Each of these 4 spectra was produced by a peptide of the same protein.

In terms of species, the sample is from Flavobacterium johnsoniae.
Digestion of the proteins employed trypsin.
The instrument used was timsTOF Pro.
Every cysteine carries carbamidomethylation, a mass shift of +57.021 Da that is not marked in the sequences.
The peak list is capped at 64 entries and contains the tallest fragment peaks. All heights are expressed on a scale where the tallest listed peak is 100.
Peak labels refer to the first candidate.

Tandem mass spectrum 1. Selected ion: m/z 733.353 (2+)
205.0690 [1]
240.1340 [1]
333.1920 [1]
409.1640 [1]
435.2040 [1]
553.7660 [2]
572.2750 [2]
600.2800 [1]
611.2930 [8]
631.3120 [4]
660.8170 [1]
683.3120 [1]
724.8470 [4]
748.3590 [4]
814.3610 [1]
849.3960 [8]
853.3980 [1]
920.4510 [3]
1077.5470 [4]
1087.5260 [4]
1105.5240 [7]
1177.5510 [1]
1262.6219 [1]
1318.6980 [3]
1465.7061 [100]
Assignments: 600.2800: b7-17 | 611.2930: y5 | 631.3120: y12^2+ | 724.8470: prec-17^2+ | 748.3590: y6 | 849.3960: y7 | 920.4510: y8 | 1087.5260: y10-18 | 1105.5240: y10 | 1177.5510: b12 | 1465.7061: prec
Proposed peptide: FGGVGQATHGQHNR (99%)

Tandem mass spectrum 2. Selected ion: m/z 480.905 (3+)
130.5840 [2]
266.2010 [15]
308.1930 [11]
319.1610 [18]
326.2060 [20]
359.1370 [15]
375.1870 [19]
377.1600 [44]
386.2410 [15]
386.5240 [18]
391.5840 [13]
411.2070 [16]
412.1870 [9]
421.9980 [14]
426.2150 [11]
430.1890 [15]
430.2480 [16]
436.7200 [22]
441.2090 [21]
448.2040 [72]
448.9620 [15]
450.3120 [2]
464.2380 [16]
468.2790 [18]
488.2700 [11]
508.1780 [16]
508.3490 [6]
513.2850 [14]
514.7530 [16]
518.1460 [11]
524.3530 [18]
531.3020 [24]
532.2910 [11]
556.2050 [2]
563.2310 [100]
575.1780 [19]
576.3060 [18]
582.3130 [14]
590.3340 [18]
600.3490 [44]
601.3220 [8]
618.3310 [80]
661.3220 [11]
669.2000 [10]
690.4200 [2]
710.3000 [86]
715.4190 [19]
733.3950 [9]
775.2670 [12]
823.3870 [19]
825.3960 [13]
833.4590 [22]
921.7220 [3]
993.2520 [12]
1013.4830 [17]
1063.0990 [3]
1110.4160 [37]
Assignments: 319.1610: y3 | 430.1890: y4-18 | 430.2480: b4 | 448.2040: y4 | 513.2850: b5-18 | 563.2310: y5 | 590.3340: a6 | 618.3310: b6 | 710.3000: y6 | 823.3870: y7
Proposed peptide: KIGMTSIFDEN(deam)GK (95%)

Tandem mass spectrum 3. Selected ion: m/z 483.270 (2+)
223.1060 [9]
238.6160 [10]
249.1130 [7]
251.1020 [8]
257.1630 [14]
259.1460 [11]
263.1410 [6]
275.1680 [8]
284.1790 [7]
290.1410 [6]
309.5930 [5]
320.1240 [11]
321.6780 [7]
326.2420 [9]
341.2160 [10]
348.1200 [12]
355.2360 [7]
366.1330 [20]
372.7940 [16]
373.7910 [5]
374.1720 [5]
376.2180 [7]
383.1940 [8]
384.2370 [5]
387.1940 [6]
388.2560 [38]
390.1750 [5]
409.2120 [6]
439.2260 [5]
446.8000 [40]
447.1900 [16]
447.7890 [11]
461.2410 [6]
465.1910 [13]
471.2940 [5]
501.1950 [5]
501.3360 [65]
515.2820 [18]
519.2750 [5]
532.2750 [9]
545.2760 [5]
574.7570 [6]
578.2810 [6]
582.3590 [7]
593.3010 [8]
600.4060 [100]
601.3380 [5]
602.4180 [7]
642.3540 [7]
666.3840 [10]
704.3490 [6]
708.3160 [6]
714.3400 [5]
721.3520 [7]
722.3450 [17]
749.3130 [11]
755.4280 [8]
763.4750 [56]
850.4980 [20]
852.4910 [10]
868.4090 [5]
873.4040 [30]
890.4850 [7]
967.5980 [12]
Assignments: 223.1060: internal SY-28 | 251.1020: internal SY | 275.1680: y2 | 326.2420: internal VII | 348.1200: b3-18 | 366.1330: b3 | 388.2560: y3 | 447.1900: b4-18 | 465.1910: b4 | 501.3360: y4 | 578.2810: b5 | 600.4060: y5 | 763.4750: y6 | 850.4980: y7
Proposed peptide: N(deam)SYVIIQK (99%)

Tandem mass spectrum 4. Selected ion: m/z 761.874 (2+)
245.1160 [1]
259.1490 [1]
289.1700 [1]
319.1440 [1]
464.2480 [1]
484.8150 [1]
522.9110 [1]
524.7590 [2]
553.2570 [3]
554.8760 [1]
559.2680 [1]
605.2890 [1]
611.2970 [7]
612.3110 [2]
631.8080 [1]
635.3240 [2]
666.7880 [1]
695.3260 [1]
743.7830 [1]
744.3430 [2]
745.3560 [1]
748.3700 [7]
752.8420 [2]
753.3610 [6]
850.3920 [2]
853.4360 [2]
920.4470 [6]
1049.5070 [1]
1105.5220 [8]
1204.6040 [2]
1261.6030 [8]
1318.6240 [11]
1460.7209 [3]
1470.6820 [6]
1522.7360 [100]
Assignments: 319.1440: b4 | 524.7590: y9^2+ | 553.2570: y10^2+ | 611.2970: y5 | 748.3700: y6 | 753.3610: prec-17^2+ | 920.4470: y8 | 1105.5220: y10 | 1204.6040: y11 | 1261.6030: y12 | 1318.6240: y13 | 1522.7360: prec
Proposed peptide: GFGGVGQATHGQHNR (99%)

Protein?
Large ribosomal subunit protein uL3 (rplC, A5FMY1).

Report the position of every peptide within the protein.
KIGMTSIFDENGK (8-20), GFGGVGQATHGQHNR (125-139), FGGVGQATHGQHNR (126-139), NSYVIIQK (198-205).

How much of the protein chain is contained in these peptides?
18%, that is 36 of 205 residues.